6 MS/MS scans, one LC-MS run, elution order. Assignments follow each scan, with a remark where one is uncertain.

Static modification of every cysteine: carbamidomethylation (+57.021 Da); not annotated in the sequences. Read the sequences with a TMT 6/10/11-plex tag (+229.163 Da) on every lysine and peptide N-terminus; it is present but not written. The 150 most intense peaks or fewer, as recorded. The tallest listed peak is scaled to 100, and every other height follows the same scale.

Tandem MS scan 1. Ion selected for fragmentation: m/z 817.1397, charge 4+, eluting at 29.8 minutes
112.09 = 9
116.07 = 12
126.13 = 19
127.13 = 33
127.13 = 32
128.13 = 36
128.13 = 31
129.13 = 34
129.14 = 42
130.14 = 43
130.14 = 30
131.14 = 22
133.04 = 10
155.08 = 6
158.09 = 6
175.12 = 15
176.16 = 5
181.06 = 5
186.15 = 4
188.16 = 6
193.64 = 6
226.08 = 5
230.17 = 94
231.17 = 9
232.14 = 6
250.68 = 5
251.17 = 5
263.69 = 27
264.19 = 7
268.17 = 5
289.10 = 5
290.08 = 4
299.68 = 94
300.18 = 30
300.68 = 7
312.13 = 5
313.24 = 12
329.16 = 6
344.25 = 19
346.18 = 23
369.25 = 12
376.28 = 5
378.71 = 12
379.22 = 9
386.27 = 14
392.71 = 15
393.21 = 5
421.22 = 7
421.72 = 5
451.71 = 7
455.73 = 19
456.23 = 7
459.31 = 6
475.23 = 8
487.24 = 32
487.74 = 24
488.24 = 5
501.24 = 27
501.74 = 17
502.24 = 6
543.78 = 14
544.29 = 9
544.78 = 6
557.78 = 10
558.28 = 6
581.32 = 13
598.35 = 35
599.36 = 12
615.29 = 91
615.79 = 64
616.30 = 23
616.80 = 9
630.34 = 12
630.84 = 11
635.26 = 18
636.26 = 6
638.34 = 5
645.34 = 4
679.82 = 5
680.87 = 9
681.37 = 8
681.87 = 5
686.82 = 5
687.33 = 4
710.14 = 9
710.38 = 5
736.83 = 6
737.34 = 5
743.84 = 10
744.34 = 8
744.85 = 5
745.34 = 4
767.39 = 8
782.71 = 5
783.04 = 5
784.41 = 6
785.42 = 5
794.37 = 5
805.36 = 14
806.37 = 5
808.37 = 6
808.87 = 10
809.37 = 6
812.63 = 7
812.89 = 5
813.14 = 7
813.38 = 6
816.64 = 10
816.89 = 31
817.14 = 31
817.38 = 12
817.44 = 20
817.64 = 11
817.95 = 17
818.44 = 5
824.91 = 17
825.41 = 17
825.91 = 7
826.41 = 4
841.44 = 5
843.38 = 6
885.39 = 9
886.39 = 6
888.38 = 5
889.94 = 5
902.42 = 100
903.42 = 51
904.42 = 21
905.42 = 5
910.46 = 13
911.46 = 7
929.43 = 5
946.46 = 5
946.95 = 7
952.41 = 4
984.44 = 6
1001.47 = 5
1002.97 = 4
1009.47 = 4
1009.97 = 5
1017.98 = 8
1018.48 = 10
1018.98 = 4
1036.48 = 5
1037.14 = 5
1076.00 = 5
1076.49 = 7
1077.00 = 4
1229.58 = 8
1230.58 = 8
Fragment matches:
112.09 imm. R-NH3
126.13 reporter ion
127.13 reporter ion
127.13 reporter ion
128.13 reporter ion
128.13 reporter ion
129.13 reporter ion
129.14 reporter ion
130.14 reporter ion
130.14 reporter ion
131.14 reporter ion
133.04 imm. C(cam)
155.08 int. PG
158.09 y(1)-NH3
175.12 y(1)
193.64 b(1)++
230.17 tag ion
231.17 tag ion M+1
232.14 y(2)
268.17 int. PGI
290.08 int. EC
299.68 b(3)++
300.18 b(3)++ M+1
300.68 b(3)++ M+2
329.16 y(3)-NH3
346.18 y(3)
386.27 b(1)
392.71 b(5)++
393.21 b(5)++ M+1
421.22 b(6)++
421.72 b(6)++ M+1
451.71 y(8)++
459.31 int. TK
475.23 y(4)
501.24 b(7)++
501.74 b(7)++ M+1
502.24 b(7)++ M+2
581.32 b(3)-NH3
598.35 b(3)
599.36 b(3) M+1
630.34 y(9)++
630.84 y(9)++ M+1
635.26 y(5)
636.26 y(5) M+1
638.34 b(4)-NH3
680.87 y(10)++
681.37 y(10)++ M+1
681.87 y(10)++ M+2
767.39 b(5)-NH3
784.41 b(5)
785.42 b(5) M+1
805.36 y(7)
806.37 y(7) M+1
808.37 y(18)+++
816.64 precursor++++
816.89 precursor++++ M+1
817.14 precursor++++ M+2
817.38 precursor++++ M+3
841.44 b(6)
885.39 y(8)-NH3
886.39 y(8)-NH3 M+1
902.42 y(8)
903.42 y(8) M+1
904.42 y(8) M+2
905.42 y(8) M+3
952.41 b(14)++
984.44 b(7)-NH3
1001.47 b(7)
Candidates: {"RPDGEGCVDENECRTKPGICENGR at M+2": "very likely", "RPDGEGCVDEN(deam)ECRTKPGICENGR at M+1": "long shot"}
The 1 Da shift has two readings: isotope or deamidation.
Bond coverage: 14 of 23; Source protein: Fibrillin-2 (Fbn2, Q61555); Stretches of unproven order: P2-D3, G4-E5, V8-R14, G18-I19

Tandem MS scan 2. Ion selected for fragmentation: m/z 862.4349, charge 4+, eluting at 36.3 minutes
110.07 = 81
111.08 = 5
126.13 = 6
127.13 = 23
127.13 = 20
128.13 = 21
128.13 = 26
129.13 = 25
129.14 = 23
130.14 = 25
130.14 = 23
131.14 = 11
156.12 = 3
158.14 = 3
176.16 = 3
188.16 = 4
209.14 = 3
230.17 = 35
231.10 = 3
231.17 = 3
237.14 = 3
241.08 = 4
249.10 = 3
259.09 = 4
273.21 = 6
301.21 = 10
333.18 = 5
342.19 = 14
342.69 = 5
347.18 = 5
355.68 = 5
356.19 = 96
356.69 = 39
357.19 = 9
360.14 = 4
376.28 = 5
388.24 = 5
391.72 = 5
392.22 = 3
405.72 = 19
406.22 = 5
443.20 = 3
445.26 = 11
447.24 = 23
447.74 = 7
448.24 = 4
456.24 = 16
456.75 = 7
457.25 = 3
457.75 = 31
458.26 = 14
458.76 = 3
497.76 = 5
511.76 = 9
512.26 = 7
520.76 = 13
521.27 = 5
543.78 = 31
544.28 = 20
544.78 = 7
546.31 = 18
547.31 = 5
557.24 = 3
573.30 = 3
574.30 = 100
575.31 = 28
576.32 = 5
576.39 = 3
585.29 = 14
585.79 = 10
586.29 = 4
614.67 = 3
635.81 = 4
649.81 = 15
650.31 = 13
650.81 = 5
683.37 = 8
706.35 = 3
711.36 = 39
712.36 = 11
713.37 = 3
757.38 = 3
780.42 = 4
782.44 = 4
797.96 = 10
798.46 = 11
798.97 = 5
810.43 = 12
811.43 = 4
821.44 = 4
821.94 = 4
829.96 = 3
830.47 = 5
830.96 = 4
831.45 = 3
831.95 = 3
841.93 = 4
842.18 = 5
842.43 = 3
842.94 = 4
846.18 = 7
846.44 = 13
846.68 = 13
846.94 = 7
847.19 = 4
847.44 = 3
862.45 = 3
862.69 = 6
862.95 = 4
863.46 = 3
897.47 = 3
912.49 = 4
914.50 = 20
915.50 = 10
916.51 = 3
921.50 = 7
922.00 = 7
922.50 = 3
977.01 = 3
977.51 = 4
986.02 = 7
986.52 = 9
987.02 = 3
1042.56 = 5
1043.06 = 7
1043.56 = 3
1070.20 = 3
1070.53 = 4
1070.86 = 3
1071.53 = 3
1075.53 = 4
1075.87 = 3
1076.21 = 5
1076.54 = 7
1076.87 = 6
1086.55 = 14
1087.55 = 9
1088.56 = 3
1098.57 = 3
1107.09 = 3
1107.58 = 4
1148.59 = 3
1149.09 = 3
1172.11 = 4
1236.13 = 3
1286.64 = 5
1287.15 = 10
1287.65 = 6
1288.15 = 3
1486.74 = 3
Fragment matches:
110.07 imm. H
111.08 imm. H M+1
126.13 reporter ion
127.13 reporter ion
127.13 reporter ion
128.13 reporter ion
128.13 reporter ion
129.13 reporter ion
129.14 reporter ion
130.14 reporter ion
130.14 reporter ion
131.14 reporter ion
209.14 int. HV-CO
230.17 tag ion
231.10 int. TE
231.17 tag ion M+1
237.14 int. HV
241.08 int. EE-H2O
259.09 int. EE
273.21 a(1)
301.21 b(1)
347.18 b(5)-H2O++
356.19 b(5)++
356.69 b(5)++ M+1
357.19 b(5)++ M+2
360.14 int. TEE
388.24 b(2)
405.72 b(6)++
406.22 b(6)++ M+1
443.20 y(4)-H2O
445.26 b(3)
447.24 b(7)-H2O++
447.74 b(7)-H2O++ M+1
448.24 b(7)-H2O++ M+2
456.24 b(7)++
456.75 b(7)++ M+1
457.25 b(7)++ M+2
511.76 b(8)-H2O++
512.26 b(8)-H2O++ M+1
520.76 b(8)++
521.27 b(8)++ M+1
546.31 a(4)
547.31 a(4) M+1
574.30 b(4)
575.31 b(4) M+1
585.29 b(9)++
585.79 b(9)++ M+1
586.29 b(9)++ M+2
649.81 b(10)++
650.31 b(10)++ M+1
650.81 b(10)++ M+2
683.37 a(5)
706.35 b(11)++
711.36 b(5)
712.36 b(5) M+1
713.37 b(5) M+2
782.44 a(6)
810.43 b(6)
811.43 b(6) M+1
897.47 y(6)-H2O
Candidates: {"ASGEHVTEEEIESLM(ox)KDGDKN(-nh3)NDGR": "long shot", "ASGEHVTEEEIESLM(ox)KDGDKNN(-nh3)DGR": "long shot"}
Too few site-determining ions to place the modification firmly.

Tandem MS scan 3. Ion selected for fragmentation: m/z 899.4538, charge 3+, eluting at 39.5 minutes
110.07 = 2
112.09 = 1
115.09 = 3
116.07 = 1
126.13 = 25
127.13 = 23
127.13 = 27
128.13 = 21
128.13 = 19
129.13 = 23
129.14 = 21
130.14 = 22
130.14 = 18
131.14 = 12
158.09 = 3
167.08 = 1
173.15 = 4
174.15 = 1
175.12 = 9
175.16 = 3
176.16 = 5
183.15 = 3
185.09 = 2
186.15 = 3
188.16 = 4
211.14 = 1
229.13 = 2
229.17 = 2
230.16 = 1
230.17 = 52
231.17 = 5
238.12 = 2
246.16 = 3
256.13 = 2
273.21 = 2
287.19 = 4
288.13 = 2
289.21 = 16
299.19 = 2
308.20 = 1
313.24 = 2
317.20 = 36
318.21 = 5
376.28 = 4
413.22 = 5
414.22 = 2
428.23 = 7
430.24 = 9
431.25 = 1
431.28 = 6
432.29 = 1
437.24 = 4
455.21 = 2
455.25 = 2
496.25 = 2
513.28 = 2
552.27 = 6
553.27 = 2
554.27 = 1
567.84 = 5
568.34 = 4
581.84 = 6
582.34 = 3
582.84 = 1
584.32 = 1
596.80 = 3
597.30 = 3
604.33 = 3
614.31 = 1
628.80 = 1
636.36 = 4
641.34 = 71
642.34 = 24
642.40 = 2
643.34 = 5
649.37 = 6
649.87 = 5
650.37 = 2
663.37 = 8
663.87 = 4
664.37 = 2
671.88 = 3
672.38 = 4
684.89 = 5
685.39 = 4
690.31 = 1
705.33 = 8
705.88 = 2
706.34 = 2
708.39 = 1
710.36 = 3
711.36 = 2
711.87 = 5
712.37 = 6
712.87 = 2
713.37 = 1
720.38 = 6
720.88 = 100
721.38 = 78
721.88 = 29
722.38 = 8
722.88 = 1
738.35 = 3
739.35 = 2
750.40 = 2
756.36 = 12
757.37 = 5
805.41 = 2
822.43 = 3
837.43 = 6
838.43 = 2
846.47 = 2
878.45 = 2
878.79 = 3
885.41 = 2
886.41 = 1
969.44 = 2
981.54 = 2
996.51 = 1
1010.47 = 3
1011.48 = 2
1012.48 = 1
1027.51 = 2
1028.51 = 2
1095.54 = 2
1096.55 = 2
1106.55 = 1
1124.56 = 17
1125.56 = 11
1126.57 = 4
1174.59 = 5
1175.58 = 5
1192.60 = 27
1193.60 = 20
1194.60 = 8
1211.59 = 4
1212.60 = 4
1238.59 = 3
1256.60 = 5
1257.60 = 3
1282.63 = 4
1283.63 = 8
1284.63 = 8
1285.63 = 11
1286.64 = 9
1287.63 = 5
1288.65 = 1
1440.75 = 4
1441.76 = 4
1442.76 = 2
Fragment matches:
112.09 imm. R-NH3
126.13 reporter ion
127.13 reporter ion
127.13 reporter ion
128.13 reporter ion
128.13 reporter ion
129.13 reporter ion
129.14 reporter ion
130.14 reporter ion
130.14 reporter ion
131.14 reporter ion
158.09 y(1)-NH3
175.12 y(1)
229.13 y(2)-NH3
230.17 tag ion
231.17 tag ion M+1
238.12 int. PSA-H2O
246.16 y(2)
256.13 int. PSA
289.21 a(1)
308.20 int. PPL
317.20 b(1)
318.21 b(1) M+1
413.22 y(4)-NH3
414.22 y(4)-NH3 M+1
430.24 y(4)
431.25 y(4) M+1
437.24 int. PPLE
455.21 int. PLED
513.28 y(5)-CH4SO
552.27 int. PPLED
553.27 int. PPLED M+1
581.84 b(6)++
582.34 b(6)++ M+1
582.84 b(6)++ M+2
584.32 y(6)-CH4SO
596.80 y(12)-CH4SO++
597.30 y(12)-CH4SO++ M+1
604.33 b(3)
628.80 y(12)++
636.36 int. KYD
641.34 y(7)-CH4SO
642.34 y(7)-CH4SO M+1
643.34 y(7)-CH4SO M+2
663.37 b(7)++
663.87 b(7)++ M+1
664.37 b(7)++ M+2
705.33 y(7)
706.34 y(7) M+1
711.87 b(8)-H2O++
712.37 b(8)-H2O++ M+1
712.87 b(8)-H2O++ M+2
713.37 b(8)-H2O++ M+3
720.88 b(8)++
721.38 b(8)++ M+1
721.88 b(8)++ M+2
722.38 b(8)++ M+3
750.40 int. NKYD
756.36 y(8)-CH4SO
757.37 y(8)-CH4SO M+1
805.41 b(5)
846.47 int. PW(kyn)SNK
885.41 y(9)-CH4SO
886.41 y(9)-CH4SO M+1
996.51 b(13)++
1095.54 y(11)-CH4SO
1096.55 y(11)-CH4SO M+1
1192.60 y(12)-CH4SO
1193.60 y(12)-CH4SO M+1
1194.60 y(12)-CH4SO M+2
1238.59 y(12)-H2O
1256.60 y(12)
1257.60 y(12) M+1
1440.75 b(8)
1441.76 b(8) M+1
1442.76 b(8) M+2
Candidates: {"SPW(kyn)SNKYDPPLEDGAM(ox)PSAR": "very likely"}
Bond coverage: 10 of 19; Source protein: F-actin-capping protein subunit beta (Capzb, P47757); Stretches of unproven order: P2-W3, S4-N5, P9-D13, G14-M16, P17-S18

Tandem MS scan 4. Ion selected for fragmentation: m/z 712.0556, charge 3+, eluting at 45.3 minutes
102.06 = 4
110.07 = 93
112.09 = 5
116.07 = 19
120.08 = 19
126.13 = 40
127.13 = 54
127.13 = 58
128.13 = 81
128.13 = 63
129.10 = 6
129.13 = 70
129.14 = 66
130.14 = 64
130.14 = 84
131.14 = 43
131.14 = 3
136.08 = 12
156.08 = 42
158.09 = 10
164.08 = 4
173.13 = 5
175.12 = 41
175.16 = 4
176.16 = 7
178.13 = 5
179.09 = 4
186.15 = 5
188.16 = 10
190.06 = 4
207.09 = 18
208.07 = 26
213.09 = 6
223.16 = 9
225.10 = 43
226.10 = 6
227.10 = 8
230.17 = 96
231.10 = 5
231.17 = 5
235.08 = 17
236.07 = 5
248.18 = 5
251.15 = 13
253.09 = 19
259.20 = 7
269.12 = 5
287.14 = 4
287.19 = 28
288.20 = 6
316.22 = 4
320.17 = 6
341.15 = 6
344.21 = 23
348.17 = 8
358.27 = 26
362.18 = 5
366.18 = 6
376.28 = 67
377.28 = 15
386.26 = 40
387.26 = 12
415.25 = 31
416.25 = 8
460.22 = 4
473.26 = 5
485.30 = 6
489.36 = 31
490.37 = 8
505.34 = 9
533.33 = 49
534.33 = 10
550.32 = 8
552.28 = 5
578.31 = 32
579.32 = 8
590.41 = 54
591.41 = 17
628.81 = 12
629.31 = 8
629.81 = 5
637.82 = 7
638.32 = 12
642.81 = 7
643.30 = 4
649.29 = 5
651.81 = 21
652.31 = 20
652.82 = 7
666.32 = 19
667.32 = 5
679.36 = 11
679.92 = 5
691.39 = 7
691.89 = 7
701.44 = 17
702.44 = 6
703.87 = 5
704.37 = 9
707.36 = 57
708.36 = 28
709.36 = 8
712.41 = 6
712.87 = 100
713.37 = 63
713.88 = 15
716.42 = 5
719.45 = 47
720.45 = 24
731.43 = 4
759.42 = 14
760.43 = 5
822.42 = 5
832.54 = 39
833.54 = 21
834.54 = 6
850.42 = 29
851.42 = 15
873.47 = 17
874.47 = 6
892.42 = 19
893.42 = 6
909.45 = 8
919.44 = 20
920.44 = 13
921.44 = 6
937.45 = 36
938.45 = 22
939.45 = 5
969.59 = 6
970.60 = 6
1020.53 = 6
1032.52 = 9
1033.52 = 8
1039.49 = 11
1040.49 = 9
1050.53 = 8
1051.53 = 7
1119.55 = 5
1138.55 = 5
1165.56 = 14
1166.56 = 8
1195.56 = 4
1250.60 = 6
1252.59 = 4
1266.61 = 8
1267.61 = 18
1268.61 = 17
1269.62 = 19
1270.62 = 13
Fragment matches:
102.06 imm. E
110.07 imm. H
126.13 reporter ion
127.13 reporter ion
127.13 reporter ion
128.13 reporter ion
128.13 reporter ion
129.13 reporter ion
129.14 reporter ion
130.14 reporter ion
130.14 reporter ion
131.14 reporter ion
131.14 reporter ion
136.08 imm. Y
213.09 int. E(me)S-H2O
223.16 int. HL-CO
225.10 int. DH-CO
226.10 int. DH-CO M+1
230.17 tag ion
231.10 int. E(me)S
231.17 tag ion M+1
251.15 int. HL
253.09 int. DH
287.19 y(3)-NH3++
316.22 a(1)
344.21 b(1)
358.27 y(1)-H2O
366.18 int. LDH
376.28 y(1)
377.28 y(1) M+1
387.26 a(2)
415.25 b(2)
416.25 b(2) M+1
485.30 y(6)++
489.36 y(2)
490.37 y(2) M+1
550.32 a(3)
578.31 b(3)
579.32 b(3) M+1
590.41 y(3)
591.41 y(3) M+1
642.81 b(9)-H2O++
643.30 b(9)-H2O++ M+1
651.81 b(9)++
652.31 b(9)++ M+1
652.82 b(9)++ M+2
679.36 a(4)
701.44 y(4)-H2O
702.44 y(4)-H2O M+1
707.36 b(4)
708.36 b(4) M+1
709.36 b(4) M+2
719.45 y(4)
720.45 y(4) M+1
822.42 a(5)
832.54 y(5)
833.54 y(5) M+1
834.54 y(5) M+2
850.42 b(5)
851.42 b(5) M+1
909.45 a(6)
919.44 b(6)-H2O
920.44 b(6)-H2O M+1
921.44 b(6)-H2O M+2
937.45 b(6)
938.45 b(6) M+1
939.45 b(6) M+2
969.59 y(6)
970.60 y(6) M+1
1032.52 b(7)-H2O
1033.52 b(7)-H2O M+1
1050.53 b(7)
1051.53 b(7) M+1
1165.56 b(8)
1166.56 b(8) M+1
Candidates: {"NAYEE(me)SLDHLETLK": "very likely"}
Bond coverage: 13 of 13; Source protein: Myosin-1 (Myh1, Q5SX40); Stretches of unproven order: none

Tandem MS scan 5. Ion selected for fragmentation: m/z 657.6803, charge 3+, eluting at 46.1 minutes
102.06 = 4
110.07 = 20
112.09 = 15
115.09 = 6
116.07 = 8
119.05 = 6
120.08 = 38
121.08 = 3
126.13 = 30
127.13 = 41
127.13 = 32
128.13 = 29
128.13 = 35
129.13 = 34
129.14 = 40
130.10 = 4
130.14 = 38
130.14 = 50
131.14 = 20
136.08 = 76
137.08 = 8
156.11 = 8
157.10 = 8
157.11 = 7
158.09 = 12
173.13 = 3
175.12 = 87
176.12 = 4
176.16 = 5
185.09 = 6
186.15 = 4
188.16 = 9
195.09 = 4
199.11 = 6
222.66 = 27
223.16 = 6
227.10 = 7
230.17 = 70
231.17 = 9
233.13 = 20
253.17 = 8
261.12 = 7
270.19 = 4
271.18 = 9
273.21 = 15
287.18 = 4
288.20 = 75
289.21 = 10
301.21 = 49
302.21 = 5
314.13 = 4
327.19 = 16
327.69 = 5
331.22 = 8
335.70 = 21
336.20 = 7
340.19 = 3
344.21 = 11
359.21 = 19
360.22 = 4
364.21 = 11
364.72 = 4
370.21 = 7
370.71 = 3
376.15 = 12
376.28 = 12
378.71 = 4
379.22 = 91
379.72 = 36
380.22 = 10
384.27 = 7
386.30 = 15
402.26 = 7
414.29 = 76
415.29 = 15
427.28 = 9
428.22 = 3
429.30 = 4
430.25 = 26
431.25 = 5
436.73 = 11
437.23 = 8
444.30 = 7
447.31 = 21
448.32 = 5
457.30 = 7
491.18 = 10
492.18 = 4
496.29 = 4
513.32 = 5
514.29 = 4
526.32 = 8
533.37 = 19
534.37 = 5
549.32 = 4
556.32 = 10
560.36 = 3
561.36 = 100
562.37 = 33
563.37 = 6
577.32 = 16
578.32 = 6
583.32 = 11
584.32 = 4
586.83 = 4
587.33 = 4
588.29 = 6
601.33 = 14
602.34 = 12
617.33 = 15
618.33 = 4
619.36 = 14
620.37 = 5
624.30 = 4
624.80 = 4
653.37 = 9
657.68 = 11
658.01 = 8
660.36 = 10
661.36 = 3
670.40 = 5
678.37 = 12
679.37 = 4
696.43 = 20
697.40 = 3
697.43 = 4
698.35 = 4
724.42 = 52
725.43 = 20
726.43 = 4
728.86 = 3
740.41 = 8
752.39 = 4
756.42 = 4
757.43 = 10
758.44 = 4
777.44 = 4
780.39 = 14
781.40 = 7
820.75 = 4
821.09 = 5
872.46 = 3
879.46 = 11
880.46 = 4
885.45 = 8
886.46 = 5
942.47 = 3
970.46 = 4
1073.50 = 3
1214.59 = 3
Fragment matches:
102.06 imm. E
112.09 imm. R-NH3
120.08 imm. F
121.08 imm. F M+1
126.13 reporter ion
127.13 reporter ion
127.13 reporter ion
128.13 reporter ion
128.13 reporter ion
129.13 reporter ion
129.14 reporter ion
130.14 reporter ion
130.14 reporter ion
131.14 reporter ion
136.08 imm. Y
137.08 imm. Y M+1
157.10 int. SP-CO
157.11 y(1)-H2O
158.09 y(1)-NH3
175.12 y(1)
176.12 y(1) M+1
185.09 int. SP
199.11 int. PE-CO
222.66 y(3)++
223.16 y(3)++ M+1
227.10 int. PE
230.17 tag ion
231.17 tag ion M+1
233.13 int. YP-CO
261.12 int. YP
270.19 int. LR
273.21 a(1)
287.18 y(4)++
301.21 b(1)
302.21 b(1) M+1
314.13 int. SPE
327.19 y(5)-NH3++
327.69 y(5)-NH3++ M+1
331.22 y(2)
335.70 y(5)++
336.20 y(5)++ M+1
340.19 int. PEL
370.21 y(6)-H2O++
370.71 y(6)-NH3++
376.15 int. PYN(deam)
379.22 y(6)++
379.72 y(6)++ M+1
380.22 y(6)++ M+2
386.30 a(2)
414.29 b(2)
415.29 b(2) M+1
427.28 y(3)-NH3
428.22 y(7)-NH3++
436.73 y(7)++
437.23 y(7)++ M+1
444.30 y(3)
491.18 int. PYN(deam)D
492.18 int. PYN(deam)D M+1
496.29 int. PELR
533.37 a(3)
534.37 a(3) M+1
556.32 y(4)-NH3
561.36 b(3)
562.37 b(3) M+1
563.37 b(3) M+2
624.30 y(10)++
624.80 y(10)++ M+1
653.37 y(5)-NH3
657.68 precursor+++
658.01 precursor+++ M+1
670.40 y(5)
696.43 a(4)
697.43 a(4) M+1
724.42 b(4)
725.43 b(4) M+1
726.43 b(4) M+2
740.41 y(6)-NH3
757.43 y(6)
758.44 y(6) M+1
872.46 y(7)
970.46 y(8)-NH3
1214.59 b(8)
Candidates: {"ALFYPYN(deam)DSPELRR": "near certain"}
Bond coverage: 11 of 13; Stretches of unproven order: P5-N7

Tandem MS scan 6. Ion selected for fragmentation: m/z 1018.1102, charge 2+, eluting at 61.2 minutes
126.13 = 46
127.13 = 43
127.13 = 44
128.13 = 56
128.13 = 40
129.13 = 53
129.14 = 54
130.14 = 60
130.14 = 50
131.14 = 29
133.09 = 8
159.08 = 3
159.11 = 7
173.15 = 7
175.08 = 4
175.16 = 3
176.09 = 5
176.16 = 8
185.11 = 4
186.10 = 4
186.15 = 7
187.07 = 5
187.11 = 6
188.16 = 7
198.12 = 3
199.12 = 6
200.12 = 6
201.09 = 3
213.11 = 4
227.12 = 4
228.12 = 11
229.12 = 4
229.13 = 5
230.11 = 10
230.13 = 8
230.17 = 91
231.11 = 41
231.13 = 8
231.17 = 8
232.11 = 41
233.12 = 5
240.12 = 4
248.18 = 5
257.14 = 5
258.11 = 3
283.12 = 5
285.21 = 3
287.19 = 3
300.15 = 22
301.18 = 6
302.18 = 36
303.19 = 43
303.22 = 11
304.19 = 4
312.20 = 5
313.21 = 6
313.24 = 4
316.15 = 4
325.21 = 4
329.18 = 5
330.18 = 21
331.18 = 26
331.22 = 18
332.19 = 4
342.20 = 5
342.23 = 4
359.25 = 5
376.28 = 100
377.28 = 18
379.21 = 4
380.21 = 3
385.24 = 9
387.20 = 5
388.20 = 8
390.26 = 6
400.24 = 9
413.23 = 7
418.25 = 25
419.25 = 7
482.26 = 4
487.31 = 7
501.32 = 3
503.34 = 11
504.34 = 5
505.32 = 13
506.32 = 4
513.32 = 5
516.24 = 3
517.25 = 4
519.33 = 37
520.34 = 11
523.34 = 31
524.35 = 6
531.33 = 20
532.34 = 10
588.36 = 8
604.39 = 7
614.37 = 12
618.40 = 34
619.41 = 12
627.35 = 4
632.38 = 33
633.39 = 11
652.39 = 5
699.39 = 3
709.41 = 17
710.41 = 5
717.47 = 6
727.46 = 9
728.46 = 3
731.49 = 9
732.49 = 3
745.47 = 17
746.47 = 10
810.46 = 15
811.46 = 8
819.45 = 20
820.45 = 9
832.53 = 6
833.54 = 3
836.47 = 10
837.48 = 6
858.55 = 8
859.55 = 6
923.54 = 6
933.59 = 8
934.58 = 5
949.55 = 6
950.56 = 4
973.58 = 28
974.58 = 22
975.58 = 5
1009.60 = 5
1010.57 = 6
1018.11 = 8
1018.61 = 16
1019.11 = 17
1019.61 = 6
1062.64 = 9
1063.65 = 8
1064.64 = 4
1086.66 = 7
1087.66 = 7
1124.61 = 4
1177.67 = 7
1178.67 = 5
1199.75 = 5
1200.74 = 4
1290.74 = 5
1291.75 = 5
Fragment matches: none made
Candidates: no confident match

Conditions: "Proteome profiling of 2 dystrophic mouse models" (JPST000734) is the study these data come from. This one is from Mus musculus. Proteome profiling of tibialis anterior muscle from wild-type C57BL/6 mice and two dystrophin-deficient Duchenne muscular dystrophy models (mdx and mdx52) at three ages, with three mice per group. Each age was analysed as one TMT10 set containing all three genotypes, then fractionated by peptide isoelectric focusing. The digest was prepared with trypsin. Fragmentation was carried out by HCD, with Q Exactive as the instrument.